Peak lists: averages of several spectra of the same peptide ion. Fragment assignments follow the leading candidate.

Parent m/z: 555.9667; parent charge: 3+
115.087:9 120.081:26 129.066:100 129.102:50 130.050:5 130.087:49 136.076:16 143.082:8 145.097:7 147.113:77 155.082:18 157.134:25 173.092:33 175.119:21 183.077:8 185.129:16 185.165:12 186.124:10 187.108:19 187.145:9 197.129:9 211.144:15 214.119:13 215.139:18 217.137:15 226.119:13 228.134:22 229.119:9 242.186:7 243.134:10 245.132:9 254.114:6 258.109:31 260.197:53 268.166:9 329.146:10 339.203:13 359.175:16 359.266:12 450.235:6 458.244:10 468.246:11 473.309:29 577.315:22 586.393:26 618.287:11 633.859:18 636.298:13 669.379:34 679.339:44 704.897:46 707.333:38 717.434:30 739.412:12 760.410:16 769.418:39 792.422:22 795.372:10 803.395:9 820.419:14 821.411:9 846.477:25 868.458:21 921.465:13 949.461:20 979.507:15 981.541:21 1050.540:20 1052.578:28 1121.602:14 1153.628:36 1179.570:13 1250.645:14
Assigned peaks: 147.113 y1+, 260.197 y2+, 359.266 y3+, 473.309 y4+, 586.393 y5+, 717.434 y6+, 868.458 y7+, 981.541 y8+, 1052.578 y9+, 1153.628 y10+, 577.315 y10++, 633.859 y11++, 669.379 y12++, 704.897 y13++, 769.418 y14++, 129.066 b2+, 258.109 b3+, 329.146 b4+, 949.461 b10+, 129.102 y1-H2O+, 130.087 y1-NH3+, 242.186 y2-H2O+, 760.410 y14-H2O++, 921.465 a10+, 115.087 AA-CO internal, 143.082 AA internal, 145.097 TA-CO internal, 155.082 TA-H2O internal, 157.134 AL-CO internal, 173.092 TA internal, 185.129 AL internal, 186.124 NV-CO internal, 187.145 LT-CO internal, 197.129 LT-H2O internal, 214.119 NV internal, 215.139 LT internal, 217.137 MI-CO internal, 228.134 IN internal, 245.132 MI internal, 359.175 MIN internal, 458.244 MINV internal
Candidate: GAEAALTALEMINVLK, carrying a sodium ion in place of a proton (+21.982 Da) at an undetermined site - confident
Species: Escherichia coli

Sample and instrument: Derived from Escherichia coli. Peptide fragmentation: HCD.